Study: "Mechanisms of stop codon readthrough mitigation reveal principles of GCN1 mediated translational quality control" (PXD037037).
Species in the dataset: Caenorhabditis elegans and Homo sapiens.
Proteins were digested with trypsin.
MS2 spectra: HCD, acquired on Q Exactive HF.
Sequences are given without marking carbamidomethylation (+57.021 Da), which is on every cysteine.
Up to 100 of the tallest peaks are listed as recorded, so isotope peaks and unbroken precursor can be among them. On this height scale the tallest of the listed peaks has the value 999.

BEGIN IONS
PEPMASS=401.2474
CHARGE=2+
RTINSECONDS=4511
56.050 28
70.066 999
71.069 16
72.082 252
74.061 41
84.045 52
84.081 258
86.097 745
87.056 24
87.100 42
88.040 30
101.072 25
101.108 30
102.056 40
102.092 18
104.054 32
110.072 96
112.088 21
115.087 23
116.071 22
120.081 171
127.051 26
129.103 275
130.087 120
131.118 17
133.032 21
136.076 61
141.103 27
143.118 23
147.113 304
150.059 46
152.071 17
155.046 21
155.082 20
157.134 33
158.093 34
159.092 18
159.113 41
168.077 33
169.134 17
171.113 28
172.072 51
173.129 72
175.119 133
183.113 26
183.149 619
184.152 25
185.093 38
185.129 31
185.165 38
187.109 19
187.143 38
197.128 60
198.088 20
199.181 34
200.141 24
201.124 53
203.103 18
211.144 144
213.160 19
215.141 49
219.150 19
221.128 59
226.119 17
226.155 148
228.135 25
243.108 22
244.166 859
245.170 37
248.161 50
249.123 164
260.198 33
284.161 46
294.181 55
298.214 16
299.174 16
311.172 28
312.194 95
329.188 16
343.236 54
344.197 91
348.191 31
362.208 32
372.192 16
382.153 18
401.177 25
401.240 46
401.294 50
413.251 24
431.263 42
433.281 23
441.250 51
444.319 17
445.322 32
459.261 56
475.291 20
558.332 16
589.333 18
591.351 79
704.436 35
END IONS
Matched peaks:
mz,ion
147.113,y1
244.166,y2
343.236,y3
591.351,y5
704.436,y6
211.144,b2
312.194,b3
459.261,b4
558.332,b5
129.103,y1-H2O
130.087,y1-NH3
226.155,y2-H2O
294.181,b3-H2O
441.250,b4-H2O
183.149,a2
431.263,a4
169.134,internal VP-CO
187.143,internal IT-CO
197.128,internal VP
215.141,internal IT
221.128,internal TF-CO
249.123,internal TF
344.197,internal FVP
348.191,internal TFV
362.208,internal ITF
70.066,imm(P)
72.082,imm(V)
74.061,imm(T)
84.081,imm(K-NH3)
86.097,imm(L/I)
101.108,imm(K)
120.081,imm(F)
71.069,imm(P) isotope
87.100,imm(L/I) isotope
184.152,a2 isotope
245.170,y2 isotope
Candidate: PITFVPK (0.99)
Mods: none
Elemental formula: C40H64N8O9
Monoisotopic mass: 800.4796 Da
Intensity explained: 75%
Protein match: Protein lilliputian (spat-2, A0A1I6CM95)
Order not fixed by the main ion series: none